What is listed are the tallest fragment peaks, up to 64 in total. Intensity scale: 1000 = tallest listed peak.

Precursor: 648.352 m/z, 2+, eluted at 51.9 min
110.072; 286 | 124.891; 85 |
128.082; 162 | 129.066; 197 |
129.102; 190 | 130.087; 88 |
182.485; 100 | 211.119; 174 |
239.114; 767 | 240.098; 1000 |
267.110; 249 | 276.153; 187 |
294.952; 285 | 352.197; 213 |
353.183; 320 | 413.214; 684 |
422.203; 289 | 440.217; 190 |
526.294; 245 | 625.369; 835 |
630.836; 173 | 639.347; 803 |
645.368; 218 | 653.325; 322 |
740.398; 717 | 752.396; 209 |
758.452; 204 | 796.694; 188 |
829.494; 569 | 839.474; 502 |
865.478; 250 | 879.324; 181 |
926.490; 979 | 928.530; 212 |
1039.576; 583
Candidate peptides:
1) QQLSVDVLHEK, probability 99%
PTMs: none; Protein match: Serine/threonine-protein kinase Nek11 (NEK11, Q8NG66); Protein positions: 384-394; Order not fixed by the main ion series: E10-K11
Fragment ions: imm H = 110.07, y1-H2O = 129.10, y1-NH3 = 130.09, b2-H2O = 239.11, b2-NH3 = 240.10, internal-HE = 267.11, y2 = 276.15, b3-H2O = 352.20, b3-NH3 = 353.18, y3 = 413.21, b4-NH3 = 440.22, y4 = 526.29, y5 = 625.37, precursor-H2O++ = 639.35, b6-H2O = 653.33, y6 = 740.40, b7-H2O = 752.40, y7 = 839.47, b8-H2O = 865.48, y8 = 926.49, y9 = 1039.58

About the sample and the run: Organism of origin: Homo sapiens. Fragmented using HCD.